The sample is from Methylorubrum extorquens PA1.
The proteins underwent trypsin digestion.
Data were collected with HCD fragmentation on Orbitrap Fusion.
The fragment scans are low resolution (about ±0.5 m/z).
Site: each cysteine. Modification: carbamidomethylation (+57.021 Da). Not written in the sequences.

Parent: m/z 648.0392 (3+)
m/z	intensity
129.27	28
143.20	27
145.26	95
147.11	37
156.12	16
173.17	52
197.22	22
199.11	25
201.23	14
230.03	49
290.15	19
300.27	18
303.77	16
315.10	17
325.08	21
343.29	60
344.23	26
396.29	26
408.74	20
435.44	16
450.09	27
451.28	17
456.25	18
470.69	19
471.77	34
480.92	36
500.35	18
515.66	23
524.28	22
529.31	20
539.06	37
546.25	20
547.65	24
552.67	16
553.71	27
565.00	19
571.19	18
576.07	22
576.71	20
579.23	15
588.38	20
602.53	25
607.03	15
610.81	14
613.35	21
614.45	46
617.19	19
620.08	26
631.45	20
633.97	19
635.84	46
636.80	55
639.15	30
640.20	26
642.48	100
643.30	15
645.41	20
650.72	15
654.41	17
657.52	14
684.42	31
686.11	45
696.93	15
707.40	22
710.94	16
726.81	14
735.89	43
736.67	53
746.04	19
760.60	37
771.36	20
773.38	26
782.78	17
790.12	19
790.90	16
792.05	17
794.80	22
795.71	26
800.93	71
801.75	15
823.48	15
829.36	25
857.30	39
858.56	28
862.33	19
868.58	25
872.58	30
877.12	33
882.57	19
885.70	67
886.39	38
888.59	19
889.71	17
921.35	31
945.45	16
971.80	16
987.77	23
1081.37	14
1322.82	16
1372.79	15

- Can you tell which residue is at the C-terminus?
  Residue: lysine (K).

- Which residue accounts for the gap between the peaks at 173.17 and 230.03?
  Observed 56.86, residue mass 57.02, matched to glycine (G).

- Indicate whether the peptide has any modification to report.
  No, none to report.

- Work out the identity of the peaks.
  147.11: y1 +K, 613.35: y6, 760.60: y7 +F, 888.59: y8 +K, 987.77: y9 +V, 735.89: y14 2+, 857.30: y16 2+ +LE, 885.70: y17 2+ +G, 921.35: y18 2+ +A, 614.45: y18 3+, 173.17: b2 +TA, 230.03: b3 +G, 571.19: b6 +LEV, 145.26: a2, 343.29: y3 or b4, 800.93: y15 2+ or b16 2+, 642.48: parent-H2O 3+

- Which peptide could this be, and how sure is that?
  1. TAGLEVGDVIVKFNGVPVK: 99%